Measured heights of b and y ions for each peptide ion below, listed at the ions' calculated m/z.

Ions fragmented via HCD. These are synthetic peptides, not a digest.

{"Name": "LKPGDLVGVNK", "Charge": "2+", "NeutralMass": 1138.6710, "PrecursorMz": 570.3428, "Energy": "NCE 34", "peaks": [[147.113, 655, "y1"], [242.186, 1730, "b2"], [261.156, 750, "y2"], [360.224, 211, "y3"], [417.246, 2089, "y4"], [449.753, 3171, "y9(2+)"], [511.287, 234, "b5"], [513.801, 563, "y10(2+)"], [516.314, 791, "y5"], [624.372, 52, "b6"], [629.398, 703, "y6"], [744.425, 452, "y7"], [801.446, 1247, "y8"], [898.499, 10000, "y9"]]}

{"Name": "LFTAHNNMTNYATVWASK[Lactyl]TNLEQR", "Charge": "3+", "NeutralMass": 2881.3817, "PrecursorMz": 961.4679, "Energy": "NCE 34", "peaks": [[175.119, 4373, "y1"], [261.160, 974, "b2"], [273.156, 1669, "y4(2+)"], [303.178, 2817, "y2"], [432.220, 2140, "y3"], [545.304, 1171, "y4"], [570.303, 683, "b5"], [572.764, 1902, "b10(2+)"], [659.347, 2386, "y5"], [684.346, 1060, "b6"], [760.395, 6294, "y6"], [798.389, 930, "b7"], [882.912, 729, "b15(2+)"], [929.430, 2295, "b8"], [960.511, 2610, "y7"], [1030.477, 1218, "b9"], [1047.543, 10000, "y8"], [1118.580, 8350, "y9"], [1144.520, 3467, "b10"], [1304.659, 8457, "y10"], [1307.584, 1554, "b11"], [1378.621, 1155, "b12"], [1403.728, 1194, "y11"], [1479.669, 598, "b13"], [1504.775, 1621, "y12"]]}

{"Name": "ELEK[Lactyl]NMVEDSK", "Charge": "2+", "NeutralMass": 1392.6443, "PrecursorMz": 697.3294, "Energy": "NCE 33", "peaks": [[147.113, 2485, "y1"], [234.145, 7251, "y2"], [243.134, 2202, "b2"], [349.172, 5029, "y3"], [372.177, 336, "b3"], [478.214, 7681, "y4"], [511.745, 592, "y8(2+)"], [577.283, 6909, "y5"], [632.808, 482, "y10(2+)"], [708.323, 5312, "y6"], [817.376, 261, "b6"], [822.366, 10000, "y7"], [1022.482, 5269, "y8"], [1151.525, 4084, "y9"]]}

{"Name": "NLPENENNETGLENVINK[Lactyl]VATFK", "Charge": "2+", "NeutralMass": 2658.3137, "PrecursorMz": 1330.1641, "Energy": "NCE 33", "peaks": [[147.113, 4187, "y1"], [228.134, 1770, "b2"], [294.181, 1212, "y2"], [395.229, 1534, "y3"], [466.266, 3438, "y4"], [565.334, 1218, "y5"], [765.451, 998, "y6"], [879.493, 1755, "y7"], [992.578, 973, "y8"], [1046.531, 1031, "y18(2+)"], [1103.553, 10000, "y19(2+)"], [1334.731, 804, "y11"]]}

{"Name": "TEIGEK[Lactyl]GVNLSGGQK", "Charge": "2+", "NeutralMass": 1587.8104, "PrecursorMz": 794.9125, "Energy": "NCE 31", "peaks": [[147.113, 798, "y1"], [231.098, 10000, "b2"], [275.171, 210, "y2"], [332.193, 693, "y3"], [344.182, 471, "b3"], [389.214, 1306, "y4"], [394.195, 129, "b7(2+)"], [401.203, 535, "b4"], [476.246, 3962, "y5"], [530.246, 677, "b5"], [530.293, 826, "y10(2+)"], [557.293, 386, "b10(2+)"], [589.330, 1147, "y6"], [594.815, 70, "y11(2+)"], [623.325, 164, "y12(2+)"], [629.320, 175, "b12(2+)"], [679.867, 807, "y13(2+)"], [703.373, 3977, "y7"], [730.362, 411, "b6"], [802.442, 1509, "y8"], [859.463, 6211, "y9"], [886.452, 176, "b8"], [1000.495, 114, "b9"], [1059.579, 3220, "y10"], [1113.579, 231, "b10"], [1188.622, 598, "y11"], [1245.643, 5767, "y12"], [1358.727, 416, "y13"]]}

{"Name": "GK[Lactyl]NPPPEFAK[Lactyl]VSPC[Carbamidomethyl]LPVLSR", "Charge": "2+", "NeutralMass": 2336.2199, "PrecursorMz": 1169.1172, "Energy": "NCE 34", "peaks": [[175.119, 10000, "y1"], [258.145, 8394, "b2"], [372.188, 5234, "b3"], [375.235, 1996, "y3"], [571.356, 8193, "y5"], [684.440, 2036, "y6"]]}

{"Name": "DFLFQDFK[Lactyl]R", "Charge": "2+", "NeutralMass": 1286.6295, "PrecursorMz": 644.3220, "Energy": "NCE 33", "peaks": [[175.119, 1818, "y1"], [263.103, 8574, "b2"], [375.235, 668, "y2"], [376.187, 2013, "b3"], [383.198, 209, "y5(2+)"], [456.732, 198, "y6(2+)"], [522.303, 3005, "y3"], [523.255, 121, "b4"], [637.330, 3948, "y4"], [765.389, 6602, "y5"], [912.457, 10000, "y6"], [1025.542, 2998, "y7"]]}

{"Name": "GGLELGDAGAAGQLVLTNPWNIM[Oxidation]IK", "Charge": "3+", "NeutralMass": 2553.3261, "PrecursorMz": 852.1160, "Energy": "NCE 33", "peaks": [[147.113, 3394, "y1"], [228.134, 5977, "b3"], [260.197, 1439, "y2"], [357.177, 3535, "b4"], [407.232, 3528, "y3"], [459.249, 2683, "y7(2+)"], [470.261, 2194, "b5"], [520.316, 2415, "y4"], [634.359, 2350, "y5"], [642.309, 714, "b7"], [770.368, 843, "b9"], [841.405, 1686, "b10"], [912.442, 1543, "b11"], [917.491, 10000, "y7"], [969.464, 1154, "b12"], [1031.534, 2581, "y8"], [1097.522, 3708, "b13"], [1132.582, 3577, "y9"], [1210.606, 2306, "b14"], [1245.666, 3357, "y10"], [1309.675, 846, "b15"]]}

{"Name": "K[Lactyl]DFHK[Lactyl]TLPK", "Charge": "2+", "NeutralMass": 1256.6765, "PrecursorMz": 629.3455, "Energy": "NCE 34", "peaks": [[147.113, 2131, "y1"], [244.166, 10000, "y2"], [316.150, 1589, "b2"], [357.250, 554, "y3"], [451.224, 806, "b6(2+)"], [458.297, 498, "y4"], [463.219, 682, "b3"], [471.774, 1032, "y7(2+)"], [529.287, 880, "y8(2+)"], [600.278, 1300, "b4"], [658.413, 1272, "y5"], [795.472, 657, "y6"], [800.394, 1685, "b5"], [901.441, 2438, "b6"], [942.541, 1021, "y7"], [1014.525, 2532, "b7"], [1057.568, 1025, "y8"]]}

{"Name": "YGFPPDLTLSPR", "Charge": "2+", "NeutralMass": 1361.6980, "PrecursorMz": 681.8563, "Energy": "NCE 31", "peaks": [[175.119, 2334, "y1"], [221.092, 1602, "b2"], [359.204, 752, "y3"], [368.160, 447, "b3"], [449.753, 1427, "y8(2+)"], [465.213, 281, "b4"], [472.288, 258, "y4"], [498.280, 10000, "y9(2+)"], [562.266, 41, "b5"], [571.814, 360, "y10(2+)"], [573.336, 750, "y5"], [686.420, 712, "y6"], [801.446, 970, "y7"], [898.499, 2661, "y8"], [995.552, 3635, "y9"], [1199.642, 278, "y11"]]}

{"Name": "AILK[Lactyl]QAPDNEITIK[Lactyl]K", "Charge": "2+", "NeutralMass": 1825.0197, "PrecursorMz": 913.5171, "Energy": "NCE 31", "peaks": [[147.113, 4397, "y1"], [185.128, 6885, "b2"], [298.213, 1200, "b3"], [347.229, 2466, "y2"], [460.313, 1539, "y3"], [498.329, 1677, "b4"], [512.277, 1144, "b9(2+)"], [561.361, 1553, "y4"], [565.309, 445, "y9(2+)"], [674.445, 2308, "y5"], [917.530, 1458, "y7"], [1032.557, 451, "y8"], [1129.610, 10000, "y9"], [1200.647, 6113, "y10"], [1265.674, 812, "b11"], [1328.706, 544, "y11"]]}

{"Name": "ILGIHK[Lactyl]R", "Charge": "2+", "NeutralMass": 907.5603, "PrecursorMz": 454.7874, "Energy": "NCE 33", "peaks": [[175.119, 2632, "y1"], [227.175, 1489, "b2"], [284.197, 1125, "b3"], [313.193, 526, "y4(2+)"], [341.703, 1924, "y5(2+)"], [375.235, 1278, "y2"], [398.245, 2371, "y6(2+)"], [512.294, 3804, "y3"], [625.378, 869, "y4"], [682.399, 10000, "y5"], [795.484, 2847, "y6"]]}

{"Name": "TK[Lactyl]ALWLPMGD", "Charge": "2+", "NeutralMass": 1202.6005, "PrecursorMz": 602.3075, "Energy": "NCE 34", "peaks": [[134.045, 2361, "y1"], [191.066, 2910, "y2"], [302.171, 2043, "b2"], [322.107, 3562, "y3"], [336.689, 357, "b5(2+)"], [373.208, 5669, "b3"], [419.159, 10000, "y4"], [486.292, 2727, "b4"], [532.244, 1746, "y5"], [672.372, 4048, "b5"], [785.456, 5200, "b6"]]}